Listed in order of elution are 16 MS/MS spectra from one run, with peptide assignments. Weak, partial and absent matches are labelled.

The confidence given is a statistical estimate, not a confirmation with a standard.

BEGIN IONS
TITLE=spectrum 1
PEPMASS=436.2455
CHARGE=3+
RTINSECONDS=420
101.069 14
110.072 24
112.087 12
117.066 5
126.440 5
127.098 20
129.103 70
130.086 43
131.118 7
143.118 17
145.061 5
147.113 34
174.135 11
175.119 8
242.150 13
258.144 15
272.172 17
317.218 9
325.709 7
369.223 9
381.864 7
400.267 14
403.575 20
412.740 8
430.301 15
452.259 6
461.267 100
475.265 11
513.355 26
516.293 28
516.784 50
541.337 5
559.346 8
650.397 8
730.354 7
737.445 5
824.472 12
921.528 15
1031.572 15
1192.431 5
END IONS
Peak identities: 175.12 y1, 272.17 y2, 400.27 y3, 513.36 y4, 325.71 y5^2, 737.45 y6, 369.22 y6^2, 824.47 y7, 412.74 y7^2, 921.53 y8, 461.27 y8^2, 145.06 b2, 258.14 b3, 452.26 y8-H2O^2, 1031.57 y9-H2O, 516.29 y9-H2O^2, 516.78 y9-NH3^2, 117.07 a2, 242.15 int LQ, 110.07 Imm-H, 112.09 Imm-R-NH3
Top hit: SGLQPSSHLKPR (confident, 99%)
Monoisotopic mass: 1305.7153 Da; Backbone bonds with an ion: 10 of 11; Protein's organism: Sordaria macrospora

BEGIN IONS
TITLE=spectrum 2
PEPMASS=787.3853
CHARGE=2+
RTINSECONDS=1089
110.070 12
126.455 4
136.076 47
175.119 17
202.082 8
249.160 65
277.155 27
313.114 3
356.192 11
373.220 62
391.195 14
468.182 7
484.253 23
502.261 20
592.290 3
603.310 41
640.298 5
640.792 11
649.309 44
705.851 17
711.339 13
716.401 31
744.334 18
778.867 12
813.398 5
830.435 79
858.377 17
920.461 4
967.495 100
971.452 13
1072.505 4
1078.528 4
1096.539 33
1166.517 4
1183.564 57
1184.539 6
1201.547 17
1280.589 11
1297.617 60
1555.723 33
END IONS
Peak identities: 175.12 y1, 373.22 y3, 502.26 y4, 603.31 y5, 716.40 y6, 830.44 y7, 967.50 y8, 484.25 y8^2, 1096.54 y9, 1183.56 y10, 592.29 y10^2, 1297.62 y11, 649.31 y11^2, 705.85 y12^2, 277.16 b2, 391.20 b3, 744.33 b6, 858.38 b7, 971.45 b8, 1072.51 b9, 1201.55 b10, 356.19 y3-NH3, 1078.53 y9-H2O, 640.30 y11-H2O^2, 1280.59 b11-H2O, 640.79 b11-H2O^2, 249.16 a2, 778.87 parent-NH3^2, 202.08 int NS, 468.18 int NSEH, 110.07 Imm-H, 136.08 Imm-Y
Top hit: YLNSEHNLTEPTR (confident, 99%)
Monoisotopic mass: 1572.7532 Da; Backbone bonds with an ion: 11 of 12; Protein's organism: Sordaria macrospora

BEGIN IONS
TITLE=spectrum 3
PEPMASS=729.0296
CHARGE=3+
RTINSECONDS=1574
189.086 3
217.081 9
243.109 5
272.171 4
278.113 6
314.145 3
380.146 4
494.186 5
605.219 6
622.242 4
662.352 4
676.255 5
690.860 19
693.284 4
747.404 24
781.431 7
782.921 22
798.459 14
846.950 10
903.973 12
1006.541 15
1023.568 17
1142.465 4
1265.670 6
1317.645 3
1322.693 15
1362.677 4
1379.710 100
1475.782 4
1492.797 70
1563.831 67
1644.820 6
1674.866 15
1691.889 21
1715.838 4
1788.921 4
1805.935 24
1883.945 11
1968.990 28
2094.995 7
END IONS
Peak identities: 272.17 y2, 798.46 y7, 1023.57 y9, 1265.67 y12, 1322.69 y13, 1379.71 y14, 1492.80 y15, 1563.83 y16, 1691.89 y17, 1805.94 y18, 1968.99 y19, 217.08 b2, 380.15 b3, 494.19 b4, 622.24 b5, 693.28 b6, 781.43 y7-NH3, 1006.54 y9-NH3, 1362.68 y14-NH3, 1475.78 y15-NH3, 1674.87 y17-NH3, 1788.92 y18-NH3, 605.22 b5-NH3, 676.26 b6-NH3, 189.09 a2, 243.11 int NQ, 278.11 int YN, 314.15 int NQA
Top hit: TDYNQALGGGGQPQPTTARPR (confident, 99%)
Monoisotopic mass: 2184.0672 Da; Backbone bonds with an ion: 11 of 20; Protein's organism: Sordaria macrospora

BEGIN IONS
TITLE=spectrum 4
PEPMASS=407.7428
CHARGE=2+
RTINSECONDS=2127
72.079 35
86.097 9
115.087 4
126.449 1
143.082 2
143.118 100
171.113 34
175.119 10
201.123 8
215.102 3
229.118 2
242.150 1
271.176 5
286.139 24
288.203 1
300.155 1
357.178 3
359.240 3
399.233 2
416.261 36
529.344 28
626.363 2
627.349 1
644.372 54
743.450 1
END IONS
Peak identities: 175.12 y1, 288.20 y2, 359.24 y3, 416.26 y4, 529.34 y5, 644.37 y6, 171.11 b2, 286.14 b3, 271.18 y2-NH3, 626.36 y6-H2O, 627.35 y6-NH3, 143.12 a2, 399.23 parent-NH3^2, 201.12 int DL-CO, 215.10 int VD, 229.12 int DL, 242.15 int LGA, 357.18 int DLGA, 72.08 Imm-V, 86.10 Imm-L/I
Top hit: AVDLGALR (confident, 99%)
Monoisotopic mass: 813.4709 Da; Backbone bonds with an ion: 6 of 7; Protein's organism: Sordaria macrospora

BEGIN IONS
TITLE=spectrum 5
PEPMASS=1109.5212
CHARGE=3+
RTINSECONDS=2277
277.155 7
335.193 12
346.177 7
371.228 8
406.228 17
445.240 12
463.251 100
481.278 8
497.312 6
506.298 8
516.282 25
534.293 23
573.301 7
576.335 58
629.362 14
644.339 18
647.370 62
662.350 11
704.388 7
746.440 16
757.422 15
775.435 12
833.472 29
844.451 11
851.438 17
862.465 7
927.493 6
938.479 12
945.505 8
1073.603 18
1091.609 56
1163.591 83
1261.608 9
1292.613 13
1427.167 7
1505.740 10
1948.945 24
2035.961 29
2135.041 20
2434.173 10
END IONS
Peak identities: 851.44 y8, 938.48 y9, 1163.59 y11, 1292.61 y12, 1505.74 y15, 1948.95 y20, 2035.96 y21, 2135.04 y22, 2434.17 y25, 573.30 y11-H2O^2
Top hit: QSSTASDESGEIVSPTSSAGGVEPQSPTQAAAHR (fairly confident, 90%)
Monoisotopic mass: 3325.5294 Da; Backbone bonds with an ion: 9 of 33; Protein's organism: Sordaria macrospora

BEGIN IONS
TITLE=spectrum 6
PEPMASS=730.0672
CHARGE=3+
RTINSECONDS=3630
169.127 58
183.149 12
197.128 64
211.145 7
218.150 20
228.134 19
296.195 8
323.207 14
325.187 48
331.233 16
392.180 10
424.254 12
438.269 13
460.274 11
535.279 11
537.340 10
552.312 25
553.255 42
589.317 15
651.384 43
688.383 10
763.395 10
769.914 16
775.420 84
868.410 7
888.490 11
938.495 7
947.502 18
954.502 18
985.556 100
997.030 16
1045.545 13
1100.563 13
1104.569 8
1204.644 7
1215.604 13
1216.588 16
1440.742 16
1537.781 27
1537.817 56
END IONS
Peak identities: 218.15 y2, 331.23 y3, 460.27 y4, 589.32 y5, 688.38 y6, 775.42 y7, 888.49 y8, 985.56 y9, 1100.56 y10, 1215.60 y11, 1440.74 y13, 1537.82 y14, 197.13 b2, 296.20 b3, 424.25 b4, 537.34 b5, 651.38 b6, 938.50 y17-NH3^2, 183.15 int PI-CO, 211.15 int PI, 228.13 int VQ, 323.21 int PPK, 325.19 int PVQ, 438.27 int PVQL, 552.31 int PVQLN
Top hit: VPVQLNPPKDDPISVEELAK (confident, 99%)
Monoisotopic mass: 2187.1787 Da; Backbone bonds with an ion: 16 of 19; Protein's organism: Sordaria macrospora

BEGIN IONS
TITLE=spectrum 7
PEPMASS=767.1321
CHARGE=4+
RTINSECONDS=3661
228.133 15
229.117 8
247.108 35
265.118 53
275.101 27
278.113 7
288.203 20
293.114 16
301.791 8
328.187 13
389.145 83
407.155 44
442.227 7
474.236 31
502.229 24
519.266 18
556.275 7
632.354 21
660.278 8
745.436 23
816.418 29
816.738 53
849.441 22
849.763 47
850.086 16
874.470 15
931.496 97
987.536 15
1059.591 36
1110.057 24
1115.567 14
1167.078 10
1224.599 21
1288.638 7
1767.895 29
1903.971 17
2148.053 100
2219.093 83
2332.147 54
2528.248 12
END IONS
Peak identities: 519.27 y4, 632.35 y5, 745.44 y6, 874.47 y7, 931.50 y8, 1059.59 y9, 1767.90 y16, 2148.05 y20, 2219.09 y21, 1110.06 y21^2, 2332.15 y22, 816.42 y23^3, 849.44 y24^3, 293.11 b2, 407.16 b3, 849.76 b24^3, 2528.25 y24-H2O, 275.10 b2-H2O, 389.15 b3-H2O, 502.23 b4-H2O, 265.12 a2, 228.13 int NI, 229.12 int DI, 278.11 int YN, 328.19 int IVD, 442.23 int NIVD
Top hit: EYNIVDIAGGEHHSLAANDKGELLTWGR (confident, 99%)
Monoisotopic mass: 3064.5003 Da; Backbone bonds with an ion: 14 of 27; Protein's organism: Sordaria macrospora

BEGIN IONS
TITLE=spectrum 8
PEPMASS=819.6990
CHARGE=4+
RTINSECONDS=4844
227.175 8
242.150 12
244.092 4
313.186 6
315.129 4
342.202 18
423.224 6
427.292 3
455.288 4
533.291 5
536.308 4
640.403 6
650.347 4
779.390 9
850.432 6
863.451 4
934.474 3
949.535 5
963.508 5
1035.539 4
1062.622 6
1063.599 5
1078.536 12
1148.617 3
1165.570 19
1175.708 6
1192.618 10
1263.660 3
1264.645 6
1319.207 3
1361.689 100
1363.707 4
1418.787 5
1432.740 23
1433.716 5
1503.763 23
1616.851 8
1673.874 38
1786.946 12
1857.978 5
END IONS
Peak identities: 533.29 y5, 863.45 y8, 934.47 y9, 1078.54 y11, 1165.57 y12, 1264.65 y13, 1361.69 y14, 1432.74 y15, 1503.76 y16, 1616.85 y17, 1673.87 y18, 1786.95 y19, 1857.98 y20, 227.18 b2, 342.20 b3, 455.29 b4, 640.40 b6, 1062.62 b10, 1175.71 b11, 1418.79 b13, 423.22 y8-H2O^2, 949.54 b19-NH3^2, 427.29 a4, 242.15 int ALG, 244.09 int NE, 313.19 int GIAA, 315.13 int NEA, 536.31 int PPIDI, 650.35 int PPIDIN
Top hit: LIDLGKPPIDINEALGIAAPVSGSASKDGESLK (confident, 99%)
Monoisotopic mass: 3274.7660 Da; Backbone bonds with an ion: 19 of 32; Protein's organism: Sordaria macrospora

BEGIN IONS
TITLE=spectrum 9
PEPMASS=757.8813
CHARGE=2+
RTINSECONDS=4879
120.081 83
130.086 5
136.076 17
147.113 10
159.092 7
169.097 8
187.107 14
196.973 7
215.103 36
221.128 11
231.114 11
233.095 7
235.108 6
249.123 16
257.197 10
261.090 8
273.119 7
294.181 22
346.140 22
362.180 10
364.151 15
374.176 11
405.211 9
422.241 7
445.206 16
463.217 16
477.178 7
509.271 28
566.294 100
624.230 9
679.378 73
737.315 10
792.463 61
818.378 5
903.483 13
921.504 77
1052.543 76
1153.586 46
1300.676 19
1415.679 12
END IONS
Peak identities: 147.11 y1, 294.18 y2, 422.24 y3, 509.27 y4, 566.29 y5, 679.38 y6, 792.46 y7, 921.50 y8, 1052.54 y9, 1153.59 y10, 1415.68 y12, 215.10 b2, 463.22 b4, 130.09 y1-NH3, 405.21 y3-NH3, 445.21 b4-H2O, 818.38 b7-H2O, 187.11 a2, 221.13 int FT-CO, 231.11 int FT-H2O, 233.10 int TM, 249.12 int FT, 261.09 int ME, 273.12 int GSQ, 346.14 int DFT-H2O, 364.15 int DFT, 374.18 int MEL, 120.08 Imm-F
Top hit: VDFTMELIGSQFK (confident, 99%)
Monoisotopic mass: 1513.7487 Da; Backbone bonds with an ion: 12 of 12; Protein's organism: Sordaria macrospora

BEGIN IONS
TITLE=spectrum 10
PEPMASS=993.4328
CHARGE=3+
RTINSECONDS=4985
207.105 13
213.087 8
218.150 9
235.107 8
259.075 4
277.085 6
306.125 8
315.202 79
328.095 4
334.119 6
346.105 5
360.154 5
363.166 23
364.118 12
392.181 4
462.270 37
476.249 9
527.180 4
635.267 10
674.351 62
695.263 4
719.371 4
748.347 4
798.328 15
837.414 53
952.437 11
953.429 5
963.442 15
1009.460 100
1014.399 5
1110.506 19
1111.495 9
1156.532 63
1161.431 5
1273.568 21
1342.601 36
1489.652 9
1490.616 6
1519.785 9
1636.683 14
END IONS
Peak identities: 218.15 y2, 315.20 y3, 462.27 y4, 674.35 y6, 837.41 y7, 952.44 y8, 1009.46 y9, 1156.53 y10, 1342.60 y11, 235.11 b2, 363.17 b3, 476.25 b4, 719.37 b6, 963.44 b8, 1110.51 b9, 1273.57 b10, 1489.65 b12, 1636.68 b13, 213.09 int PD, 259.08 int EM(ox)-H2O, 277.09 int EM(ox), 306.13 int M(ox)W-CO, 334.12 int M(ox)W, 346.11 int SEM(ox)-H2O, 360.15 int PDF, 364.12 int SEM(ox), 527.18 int YSEM(ox)
Top hit: SFQIKDDEFYSEM(ox)WFGDYPDFPAK (confident, 99%)
Monoisotopic mass: 2977.2793 Da; Backbone bonds with an ion: 17 of 23; Protein's organism: Sordaria macrospora

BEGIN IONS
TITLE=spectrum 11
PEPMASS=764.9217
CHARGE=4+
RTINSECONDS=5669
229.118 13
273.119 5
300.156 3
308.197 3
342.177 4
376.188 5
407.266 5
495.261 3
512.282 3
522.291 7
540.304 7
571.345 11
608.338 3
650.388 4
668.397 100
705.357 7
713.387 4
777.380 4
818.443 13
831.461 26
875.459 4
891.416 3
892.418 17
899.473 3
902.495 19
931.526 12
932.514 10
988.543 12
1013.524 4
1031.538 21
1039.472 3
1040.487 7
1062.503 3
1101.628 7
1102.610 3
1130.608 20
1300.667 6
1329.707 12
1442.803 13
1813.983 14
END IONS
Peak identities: 571.35 y5, 668.40 y6, 831.46 y7, 902.50 y8, 1031.54 y9, 1130.61 y10, 705.36 b6, 818.44 b7, 931.53 b8, 988.54 b9, 1101.63 b10, 608.34 b11^2, 1329.71 b12, 1442.80 b13, 1813.98 b17, 650.39 y6-H2O, 1013.52 y9-H2O, 713.39 b13-NH3^2, 229.12 int VE, 273.12 int SQG, 300.16 int VEA, 308.20 int PPL, 342.18 int LNN, 407.27 int PPLV, 522.29 int PPLVD
Top hit: LGQDKYLLGLNNLVSQGIVEAYPPLVDK (confident, 99%)
Monoisotopic mass: 3055.6594 Da; Backbone bonds with an ion: 15 of 27; Protein's organism: Sordaria macrospora

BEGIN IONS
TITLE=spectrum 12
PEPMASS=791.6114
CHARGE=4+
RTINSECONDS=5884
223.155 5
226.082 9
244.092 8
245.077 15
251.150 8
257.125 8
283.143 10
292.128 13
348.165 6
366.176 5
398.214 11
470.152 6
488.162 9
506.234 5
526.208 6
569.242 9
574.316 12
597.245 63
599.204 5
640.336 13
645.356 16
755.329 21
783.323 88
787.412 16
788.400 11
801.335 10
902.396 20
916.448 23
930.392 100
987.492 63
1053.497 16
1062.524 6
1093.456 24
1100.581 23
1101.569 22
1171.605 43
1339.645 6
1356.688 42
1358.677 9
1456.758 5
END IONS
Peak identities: 398.21 y3, 640.34 y5, 787.41 y6, 916.45 y7, 987.49 y8, 1100.58 y9, 1171.61 y10, 1356.69 y12, 251.15 b2, 366.18 b3, 526.21 b4, 597.25 b5, 783.32 b6, 930.39 b7, 1093.46 b8, 348.17 b3-H2O, 223.16 a2, 755.33 a6, 902.40 a7, 226.08 int NE-H2O, 244.09 int NE, 245.08 int ED, 257.13 int GQA, 292.13 int YQ, 488.16 int NEDE
Top hit: HLDC(cam)AWFYQNEDEVGQALAEFLENHK (confident, 99%)
Monoisotopic mass: 3162.4141 Da; Backbone bonds with an ion: 15 of 25; Protein's organism: Sordaria macrospora

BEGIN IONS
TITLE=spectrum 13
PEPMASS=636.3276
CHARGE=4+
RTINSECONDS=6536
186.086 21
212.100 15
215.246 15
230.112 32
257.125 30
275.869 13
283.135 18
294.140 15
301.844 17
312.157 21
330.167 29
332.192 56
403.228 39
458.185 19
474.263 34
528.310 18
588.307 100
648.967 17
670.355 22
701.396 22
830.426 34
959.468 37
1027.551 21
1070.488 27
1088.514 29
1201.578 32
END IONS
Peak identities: 332.19 y3, 403.23 y4, 474.26 y5, 588.31 y6, 701.40 y7, 830.43 y8, 959.47 y9, 1088.51 y10, 1201.58 y11, 330.17 b3, 1070.49 y10-H2O, 312.16 b3-H2O, 186.09 int NA, 212.10 int TQ-H2O, 230.11 int TQ, 257.13 int NAA
Top hit: ETVLSGPTDVITQLEEELNAAGQK (fairly confident, 90%)
Monoisotopic mass: 2541.2810 Da; Backbone bonds with an ion: 10 of 23

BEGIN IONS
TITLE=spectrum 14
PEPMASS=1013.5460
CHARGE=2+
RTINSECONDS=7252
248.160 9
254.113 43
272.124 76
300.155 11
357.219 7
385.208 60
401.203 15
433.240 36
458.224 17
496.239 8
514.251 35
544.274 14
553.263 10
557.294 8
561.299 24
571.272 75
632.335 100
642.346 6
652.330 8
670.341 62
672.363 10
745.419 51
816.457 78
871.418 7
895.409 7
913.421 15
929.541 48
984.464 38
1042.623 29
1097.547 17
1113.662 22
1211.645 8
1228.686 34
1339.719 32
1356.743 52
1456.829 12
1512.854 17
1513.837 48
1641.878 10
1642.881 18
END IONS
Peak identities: 248.16 y2, 433.24 y4, 561.30 y5, 632.34 y6, 745.42 y7, 816.46 y8, 929.54 y9, 1042.62 y10, 1113.66 y11, 1228.69 y12, 1356.74 y13, 1641.88 y16, 272.12 b3, 385.21 b4, 514.25 b5, 571.27 b6, 670.34 b7, 913.42 b9, 984.46 b10, 1097.55 b11, 544.27 y5-NH3, 1339.72 y13-NH3, 254.11 b3-H2O, 496.24 b5-H2O, 553.26 b6-H2O, 652.33 b7-H2O, 895.41 b9-H2O, 642.35 a7, 300.16 int GLE, 401.20 int TGLE, 1642.88 y16+i
Top hit: (ac)-ATGLEGVQDALLAIAQGQTK (confident, 99%)
Monoisotopic mass: 2025.0742 Da; Backbone bonds with an ion: 15 of 19; Protein's organism: Sordaria macrospora

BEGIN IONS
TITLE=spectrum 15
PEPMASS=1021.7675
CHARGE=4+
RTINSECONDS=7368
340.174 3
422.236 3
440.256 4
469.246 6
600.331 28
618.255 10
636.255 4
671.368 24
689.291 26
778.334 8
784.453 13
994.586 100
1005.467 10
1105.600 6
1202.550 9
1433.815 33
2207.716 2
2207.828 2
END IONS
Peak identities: 600.33 y5, 671.37 y6, 784.45 y7, 994.59 y9, 1433.82 y13, 636.26 b5, 778.33 b7, 1005.47 b9, 618.26 b5-H2O, 689.29 b6-H2O
Top hit: (pyro)-QYYPTAAQVYGEGVEVLVQEEDAQPLTQPIIAPVEQK (tentative, 60%)

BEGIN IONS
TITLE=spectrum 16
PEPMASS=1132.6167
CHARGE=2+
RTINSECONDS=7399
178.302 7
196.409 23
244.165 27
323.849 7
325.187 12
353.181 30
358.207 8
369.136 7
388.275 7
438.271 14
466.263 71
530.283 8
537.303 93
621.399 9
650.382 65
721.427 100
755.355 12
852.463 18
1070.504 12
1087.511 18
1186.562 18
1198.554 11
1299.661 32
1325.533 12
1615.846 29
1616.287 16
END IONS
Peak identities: 244.17 y2, 358.21 y3, 1087.51 y9, 1299.66 y11, 353.18 b4, 466.26 b5, 537.30 b6, 650.38 b7, 721.43 b8, 852.46 b9, 1070.50 y9-NH3, 325.19 a4, 438.27 a5
Top hit: (pyro)-QGALIALAMILVQQNEVMNPK (confident, 99%)
Monoisotopic mass: 2263.2068 Da; Backbone bonds with an ion: 10 of 20; Protein's organism: Sordaria macrospora

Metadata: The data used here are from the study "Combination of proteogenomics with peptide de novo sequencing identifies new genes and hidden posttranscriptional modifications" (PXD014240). Taxonomy: Sordaria macrospora. Recorded for this sample: strain: R19027 (wild type); genotype: wild type; genome: PRJNA391581; material: mycelium; time: 7 days; medium: BMM liquid medium; method: trypsin digestion, pH 8. Digestion protease: trypsin.